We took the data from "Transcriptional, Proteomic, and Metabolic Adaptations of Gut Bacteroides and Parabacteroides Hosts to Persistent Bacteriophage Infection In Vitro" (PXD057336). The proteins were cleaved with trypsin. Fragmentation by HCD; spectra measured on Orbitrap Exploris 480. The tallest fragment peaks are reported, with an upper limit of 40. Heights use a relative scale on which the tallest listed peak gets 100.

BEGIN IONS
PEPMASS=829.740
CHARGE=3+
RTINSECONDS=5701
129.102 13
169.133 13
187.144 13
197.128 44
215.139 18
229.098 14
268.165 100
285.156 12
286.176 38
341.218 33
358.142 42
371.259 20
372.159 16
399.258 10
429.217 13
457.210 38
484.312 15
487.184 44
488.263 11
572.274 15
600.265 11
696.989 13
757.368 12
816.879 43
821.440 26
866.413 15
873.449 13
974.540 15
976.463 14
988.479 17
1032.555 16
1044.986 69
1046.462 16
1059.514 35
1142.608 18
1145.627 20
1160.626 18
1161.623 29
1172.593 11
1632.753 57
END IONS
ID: ITALPMEVPVC[Carbamidomethyl]YQEVAHC[Carbamidomethyl]LEK [0.90]
PTMs: carbamidomethylation on C11 and carbamidomethylation on C18
Share of listed intensity explained: 52%
Bonds covered: 6 of 20
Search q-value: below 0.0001
What each peak is: 757.368 y6, 1632.753 y13, 816.879 y13^2+, 866.413 y14^2+, 1044.986 y17^2+, 215.139 b2, 286.176 b3, 399.258 b4, 129.102 y1-H2O, 197.128 b2-H2O, 268.165 b3-H2O, 187.144 a2, 358.142 internal PME, 457.210 internal PMEV